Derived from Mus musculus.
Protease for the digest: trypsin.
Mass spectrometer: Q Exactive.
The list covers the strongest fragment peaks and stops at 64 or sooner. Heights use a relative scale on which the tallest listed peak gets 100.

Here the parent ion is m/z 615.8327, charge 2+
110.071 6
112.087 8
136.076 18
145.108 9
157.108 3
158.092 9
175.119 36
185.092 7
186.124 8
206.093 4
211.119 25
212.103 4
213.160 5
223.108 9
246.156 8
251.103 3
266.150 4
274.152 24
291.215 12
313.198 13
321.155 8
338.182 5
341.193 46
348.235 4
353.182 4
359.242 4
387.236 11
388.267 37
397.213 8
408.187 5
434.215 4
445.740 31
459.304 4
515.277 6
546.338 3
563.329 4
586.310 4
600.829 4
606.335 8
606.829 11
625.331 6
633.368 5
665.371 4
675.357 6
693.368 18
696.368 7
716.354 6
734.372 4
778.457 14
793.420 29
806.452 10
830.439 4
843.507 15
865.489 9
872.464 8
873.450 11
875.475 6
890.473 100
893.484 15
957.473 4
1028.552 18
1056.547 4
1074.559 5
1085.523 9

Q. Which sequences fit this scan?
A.
  [Acetyl]-AARPPASLSYR 99%

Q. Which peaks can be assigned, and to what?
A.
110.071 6 ?
112.087 8 imm. R-17
136.076 18 imm. Y
145.108 9 ?
157.108 3 y1-18
158.092 9 y1-17
175.119 36 y1
185.092 7 b2
186.124 8 ?
206.093 4 ?
211.119 25 ?
212.103 4 ?
213.160 5 ?
223.108 9 int SY-28
246.156 8 ?
251.103 3 int SY
266.150 4 int PPA
274.152 24 ?
291.215 12 ?
313.198 13 a3
321.155 8 y2-17
338.182 5 y2
341.193 46 b3
348.235 4 ?
353.182 4 int PPAS
359.242 4 ?
387.236 11 ?
388.267 37 ?
397.213 8 y7^2+
408.187 5 y3-17
434.215 4 ?
445.740 31 y8^2+
459.304 4 ?
515.277 6 y9-17^2+
546.338 3 ?
563.329 4 ?
586.310 4 ?
600.829 4 ?
606.335 8 b6
606.829 11 parent-18^2+
625.331 6 y5
633.368 5 ?
665.371 4 a7
675.357 6 b7-18
693.368 18 b7
696.368 7 y6
716.354 6 ?
734.372 4 ?
778.457 14 a8
793.420 29 y7
806.452 10 b8
830.439 4 ?
843.507 15 ?
865.489 9 a9
872.464 8 y8-18
873.450 11 y8-17
875.475 6 b9-18
890.473 100 y8
893.484 15 b9
957.473 4 ?
1028.552 18 a10
1056.547 4 b10
1074.559 5 ?
1085.523 9 ?

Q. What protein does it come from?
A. Membrane-bound glycerophospholipid O-acyltransferase 1 (Mboat1, Q8BH98), residues 2 to 12.

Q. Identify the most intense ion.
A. The annotation at m/z 890.473 is y8, which stands for the last 8 residues (PPASLSYR), charge 1+.

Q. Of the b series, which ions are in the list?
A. b2, b3, b6, b7, b8, b9 and b10.